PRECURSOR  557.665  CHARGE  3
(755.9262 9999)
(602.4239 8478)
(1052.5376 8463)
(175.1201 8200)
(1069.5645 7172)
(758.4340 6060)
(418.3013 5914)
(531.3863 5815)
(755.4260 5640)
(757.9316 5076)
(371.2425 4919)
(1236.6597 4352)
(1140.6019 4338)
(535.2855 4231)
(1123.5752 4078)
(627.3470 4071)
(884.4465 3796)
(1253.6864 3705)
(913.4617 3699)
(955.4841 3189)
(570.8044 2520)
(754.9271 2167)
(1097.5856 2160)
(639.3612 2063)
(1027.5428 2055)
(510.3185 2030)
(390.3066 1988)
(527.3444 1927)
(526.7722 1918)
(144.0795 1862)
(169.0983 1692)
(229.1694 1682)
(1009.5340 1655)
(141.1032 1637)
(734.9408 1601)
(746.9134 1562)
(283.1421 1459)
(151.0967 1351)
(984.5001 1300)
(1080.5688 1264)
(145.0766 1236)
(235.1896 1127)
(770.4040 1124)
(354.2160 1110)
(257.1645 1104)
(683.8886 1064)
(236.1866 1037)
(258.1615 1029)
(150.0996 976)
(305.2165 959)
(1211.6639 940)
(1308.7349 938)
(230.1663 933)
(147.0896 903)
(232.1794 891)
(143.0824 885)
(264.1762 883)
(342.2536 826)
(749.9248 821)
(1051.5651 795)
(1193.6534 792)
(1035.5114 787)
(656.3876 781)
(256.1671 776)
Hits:
1. [+304.2071]-IIAPANMERPVR - 0.99
Share of listed intensity explained: 61%
Bond coverage: 7 of 11
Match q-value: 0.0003
Taxon: Mus musculus
Observed mass: 1669.973 Da
Stretches of unproven order: P4-M7, P10-V11
Annotation:
mz,ion
602.42,b3
1052.54,y9-17
175.12,y1
1069.56,y9
418.30,b1
531.39,b2
371.24,y3
1236.66,y11-17
1140.60,y10
535.29,y9^2+
1123.58,y10-17
627.35,y11^2+
884.45,y7-17
1253.69,y11
955.48,y8-17
570.80,y10^2+
639.36,y5-17
510.32,y4-17
390.31,a1
527.34,y4
526.77,y9-17^2+
169.10,int(AP)
141.10,int(AP-28)
283.14,int(PAN)
770.40,y6-17
354.22,y3-17
257.16,y2-17
305.22,whole tag
264.18,y4^2+
656.39,y5

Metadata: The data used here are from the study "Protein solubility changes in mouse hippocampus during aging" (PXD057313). Source species: Mus musculus. Conditions of this sample: run type: fraction series; material: hippocampus; fraction: 1. The digest was prepared with trypsin. Data were collected with HCD fragmentation on Orbitrap Exploris 480.